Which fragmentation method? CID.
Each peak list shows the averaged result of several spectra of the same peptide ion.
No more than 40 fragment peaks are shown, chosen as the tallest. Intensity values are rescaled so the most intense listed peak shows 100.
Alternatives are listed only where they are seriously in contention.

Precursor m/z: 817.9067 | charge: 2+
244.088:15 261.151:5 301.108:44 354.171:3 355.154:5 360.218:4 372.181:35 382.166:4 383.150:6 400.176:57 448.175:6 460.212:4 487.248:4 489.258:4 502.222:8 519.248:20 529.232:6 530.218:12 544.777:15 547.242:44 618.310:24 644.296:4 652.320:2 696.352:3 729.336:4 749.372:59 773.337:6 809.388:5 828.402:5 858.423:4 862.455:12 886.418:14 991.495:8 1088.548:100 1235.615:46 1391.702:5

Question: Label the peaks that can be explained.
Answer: {"y10": 1088.548, "y7": 749.372, "b4": 400.176, "y11": 1235.615, "b3": 301.108, "b5": 547.242, "a4": 372.181, "y11++": 618.310, "a5": 519.248, "b2": 244.088, "y10++": 544.777, "b8": 886.418, "b5-NH3": 530.218, "y8": 862.455, "y9": 991.495, "b4-NH3": 383.150, "b7": 773.337, "b5-H2O": 529.232, "y13": 1391.702, "y3": 261.151, "parent-NH3++": 809.388, "y5": 489.258, "y4": 360.218, "y9-H2O++": 487.248, "a8": 858.423, "b4-H2O": 382.166, "int PEIPYE": 729.336, "b6": 644.296, "y13++": 696.352, "y6": 652.320}

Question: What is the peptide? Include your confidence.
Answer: DQGVFPEIPYEVGGK
Posterior probability: 99%
Lower-ranked matches: none close

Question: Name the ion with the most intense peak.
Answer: At m/z 1088.548 the ion is y10, which denotes the last 10 residues (PEIPYEVGGK), charge 1+.